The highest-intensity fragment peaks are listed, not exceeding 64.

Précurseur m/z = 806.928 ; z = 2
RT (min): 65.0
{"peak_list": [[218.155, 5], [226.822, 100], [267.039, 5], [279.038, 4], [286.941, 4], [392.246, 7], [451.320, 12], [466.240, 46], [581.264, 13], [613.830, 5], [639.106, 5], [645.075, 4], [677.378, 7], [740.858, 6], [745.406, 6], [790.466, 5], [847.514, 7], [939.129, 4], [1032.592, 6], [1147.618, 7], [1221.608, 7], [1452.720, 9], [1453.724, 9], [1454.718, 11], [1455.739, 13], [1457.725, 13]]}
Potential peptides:
#1 [+304.2071]-SVGELLEN[+0.9840]QYR 0.99
Calculated monoisotopic mass: 1611.8429 Da
Share of listed intensity explained: 31%
Cleavages seen: 5 of 10
Organism: Bdellovibrio bacteriovorus
Observed mass: 1611.841 Da
Order not shown by the fragments: V2-E4, L6-E7, Q9-R11
Fragment annotation:
392.246,b1
466.240,y3
581.264,y4
677.378,b4
790.466,b5
1032.592,b7
1147.618,b8
1221.608,y10

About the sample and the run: Proteins were subjected to digestion with trypsin. Measurements were performed with Orbitrap Fusion Lumos as the instrument.